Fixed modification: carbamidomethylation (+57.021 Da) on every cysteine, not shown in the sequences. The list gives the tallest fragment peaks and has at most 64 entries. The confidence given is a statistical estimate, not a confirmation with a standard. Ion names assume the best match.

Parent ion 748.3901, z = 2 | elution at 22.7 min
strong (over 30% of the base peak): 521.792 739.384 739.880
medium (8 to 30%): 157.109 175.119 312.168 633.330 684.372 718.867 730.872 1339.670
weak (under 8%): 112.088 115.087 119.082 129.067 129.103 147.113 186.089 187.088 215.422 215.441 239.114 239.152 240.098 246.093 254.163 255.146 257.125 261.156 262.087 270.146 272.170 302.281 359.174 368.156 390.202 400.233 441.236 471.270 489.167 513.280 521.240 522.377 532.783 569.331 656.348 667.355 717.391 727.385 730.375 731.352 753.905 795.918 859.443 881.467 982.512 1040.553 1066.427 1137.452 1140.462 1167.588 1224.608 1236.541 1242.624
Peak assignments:
y1 +R: 175.119
y2 +P: 272.170
y13: 1242.624
y14 +P: 1339.670
b2 +RP: 254.163
b10: 982.512
b12 +GQ: 1167.588
b13 +G: 1224.608
y1-H2O: 157.109
y2-NH3: 255.146
y3-NH3: 312.168
p-H2O^2: 739.384
p-NH3^2: 739.880
int QGA: 257.125
imm(R-NH3): 112.088
Shortlist:
* RPGQSQGASLGQGPR [0.90]
Mods: none
Elemental formula: C60H102N24O21
Calculated mass: 1494.7651 Da
Precursor error: +0.3 ppm
Bond coverage: 6 of 14
From protein: Coatomer subunit alpha (CPC23, D8LL95)
Location: 362-376
Precursor neutral mass: 1494.766 Da

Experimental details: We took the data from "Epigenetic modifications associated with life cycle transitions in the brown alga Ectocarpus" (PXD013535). Sampled organism(s): Ectocarpus siliculosus. The sample: strain: Ec32; material: histones from isolated nuclei; extract: acid-extracted histones, SDS-PAGE gel band, protease digest. Digestion enzyme: trypsin. Data were collected with HCD fragmentation on Q Exactive HF-X.